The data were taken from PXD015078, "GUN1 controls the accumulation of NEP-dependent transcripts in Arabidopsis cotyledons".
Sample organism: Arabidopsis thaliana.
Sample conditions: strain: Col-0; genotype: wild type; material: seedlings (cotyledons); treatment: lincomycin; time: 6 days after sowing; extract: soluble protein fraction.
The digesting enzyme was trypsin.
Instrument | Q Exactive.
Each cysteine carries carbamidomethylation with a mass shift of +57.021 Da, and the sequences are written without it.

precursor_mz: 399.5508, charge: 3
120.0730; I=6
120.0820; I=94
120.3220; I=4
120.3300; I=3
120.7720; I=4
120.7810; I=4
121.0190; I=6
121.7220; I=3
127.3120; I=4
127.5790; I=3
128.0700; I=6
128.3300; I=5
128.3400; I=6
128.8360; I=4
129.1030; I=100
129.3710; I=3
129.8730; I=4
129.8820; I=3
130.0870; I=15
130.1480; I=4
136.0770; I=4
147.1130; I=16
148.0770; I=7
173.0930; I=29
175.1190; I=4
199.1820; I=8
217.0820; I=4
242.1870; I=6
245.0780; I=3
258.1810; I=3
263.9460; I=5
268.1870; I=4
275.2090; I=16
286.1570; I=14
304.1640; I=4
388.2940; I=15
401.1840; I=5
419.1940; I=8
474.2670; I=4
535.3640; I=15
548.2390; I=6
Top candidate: [Formyl]-FKDENFIKK
Probability: 90%
PTMs: formylation on the N-terminus; Chemical formula: C56H85N13O16; Theoretical neutral mass: 1195.6237 Da; Precursor mass error: +5.7 ppm; Measured neutral mass: 1195.631 Da; Residues the ladder does not order: F1-K2
Annotated peaks: 120.0820 (F immonium); 129.1030 (y(1)-H2O+); 130.0870 (y(1)-NH3+); 147.1130 (y(1)+); 148.0770 (a(1)+); 217.0820 (internal DE-CO); 242.1870 (internal IK); 245.0780 (internal DE); 258.1810 (y(2)-NH3+); 268.1870 (y(4)++); 275.2090 (y(2)+); 286.1570 (b(2)-H2O+); 304.1640 (b(2)+); 388.2940 (y(3)+); 401.1840 (b(3)-H2O+); 419.1940 (b(3)+); 535.3640 (y(4)+); 548.2390 (b(4)+)